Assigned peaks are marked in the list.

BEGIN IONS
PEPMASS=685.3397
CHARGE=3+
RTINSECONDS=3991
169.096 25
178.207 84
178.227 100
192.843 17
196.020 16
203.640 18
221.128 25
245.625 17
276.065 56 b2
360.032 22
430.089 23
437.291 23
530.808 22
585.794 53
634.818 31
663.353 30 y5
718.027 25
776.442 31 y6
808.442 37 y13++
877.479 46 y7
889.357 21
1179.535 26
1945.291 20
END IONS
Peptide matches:
- DC[Carbamidomethyl]YPAVQK[GG]TTLVIM[Oxidation]ER, probability 0.90
Calculated monoisotopic mass: 2052.9972 Da
Precursor error: +0.0 ppm
Matched intensity: 26%
Backbone bonds with an ion: 5 of 15
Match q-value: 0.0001
Organism: Homo sapiens
Order not shown by the fragments: D1-C2, P4-T9, V12-R16

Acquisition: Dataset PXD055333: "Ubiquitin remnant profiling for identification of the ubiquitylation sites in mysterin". Taxonomy: Homo sapiens. Recorded for this sample: strain: HEK293T; material: cells; genotype: mysterin RING finger and ATPase mutant (H4014N/K2426A/K2775A) overexpression; extract: K-ε-GG ubiquitin remnant peptide enrichment. The proteins had been digested by trypsin. Peptides were fragmented with HCD and the spectra were recorded on Orbitrap Fusion Lumos.